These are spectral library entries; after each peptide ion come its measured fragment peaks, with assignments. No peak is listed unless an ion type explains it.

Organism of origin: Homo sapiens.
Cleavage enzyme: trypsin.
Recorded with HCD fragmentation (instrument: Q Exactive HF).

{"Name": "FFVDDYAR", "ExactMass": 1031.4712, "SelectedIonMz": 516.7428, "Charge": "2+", "peak_list": [[120.08, 100, "F immonium"], [136.08, 11, "Y immonium"], [158.09, 3, "y1-NH3"], [175.12, 15, "y1"], [229.13, 2, "y2-NH3"], [267.15, 31, "a2"], [295.14, 10, "b2"], [330.13, 4, "VDD internal"], [409.22, 16, "y3"], [524.25, 15, "y4"], [639.27, 16, "y5"], [738.34, 34, "y6"], [885.41, 4, "y7"]]}
Certainty: 99%

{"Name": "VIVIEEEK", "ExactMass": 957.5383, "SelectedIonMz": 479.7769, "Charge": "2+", "peak_list": [[102.06, 5, "E immonium"], [129.10, 15, "y1-H2O"], [130.09, 6, "y1-NH3"], [147.11, 12, "y1"], [185.17, 100, "a2"], [213.16, 37, "b2"], [215.14, 4, "IE-CO internal"], [241.08, 6, "EE-H2O internal"], [243.13, 6, "IE internal"], [258.14, 10, "y2-H2O"], [259.09, 7, "EE internal"], [276.16, 13, "y2"], [342.20, 7, "VIE internal"], [372.18, 3, "IEE internal"], [387.19, 11, "y3-H2O"], [388.14, 6, "EEE internal"], [405.20, 8, "y3"], [471.24, 4, "VIEE internal"], [516.23, 8, "y4-H2O"], [534.24, 19, "y4"], [647.33, 15, "y5"], [746.39, 45, "y6"], [859.48, 5, "y7"]]}
Certainty: 99%

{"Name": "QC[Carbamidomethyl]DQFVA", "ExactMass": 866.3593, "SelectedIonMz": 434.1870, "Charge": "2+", "peak_list": [[120.08, 100, "F immonium"], [133.04, 6, "C(cam) immonium"], [189.12, 5, "y2"], [272.07, 11, "b2-NH3"], [289.10, 6, "b2"], [386.11, 6, "b3-H2O"], [387.10, 12, "b3-NH3"], [404.12, 20, "b3"], [514.17, 15, "b4-H2O"], [515.16, 5, "b4-NH3"], [532.18, 18, "b4"], [661.24, 7, "b5-H2O"], [662.22, 7, "b5-NH3"]]}
Certainty: 95%

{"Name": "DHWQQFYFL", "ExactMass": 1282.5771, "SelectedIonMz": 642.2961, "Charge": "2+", "peak_list": [[101.07, 2, "Q immonium"], [110.07, 1, "H immonium"], [120.08, 100, "F immonium"], [132.10, 6, "y1"], [136.08, 37, "Y immonium"], [159.09, 2, "W immonium"], [253.09, 13, "b2"], [279.17, 16, "y2"], [283.14, 7, "FY-CO internal"], [311.14, 3, "FY internal"], [315.14, 2, "WQ internal"], [439.17, 10, "b3"], [567.23, 8, "b4"], [667.30, 2, "a5"], [695.29, 17, "b5"], [814.36, 2, "a6"], [842.36, 10, "b6"], [1005.42, 2, "b7"]]}
Certainty: 99%

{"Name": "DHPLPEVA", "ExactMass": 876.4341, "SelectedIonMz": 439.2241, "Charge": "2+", "peak_list": [[102.06, 9, "E immonium"], [110.07, 13, "H immonium"], [183.15, 29, "PL-CO internal"], [189.12, 28, "y2"], [199.11, 14, "PE-CO internal"], [211.14, 32, "PL internal"], [227.10, 63, "PE internal"], [253.09, 79, "b2"], [280.65, 9, "b5++"], [326.17, 11, "PEV internal"], [332.13, 7, "b3-H2O"], [350.15, 29, "b3"], [435.23, 26, "a4"], [437.24, 56, "PLPE internal"], [445.22, 13, "b4-H2O"], [463.23, 100, "b4"], [560.28, 11, "b5"], [661.33, 10, "a6"], [671.31, 6, "b6-H2O"], [689.33, 74, "b6"]]}
Certainty: 98%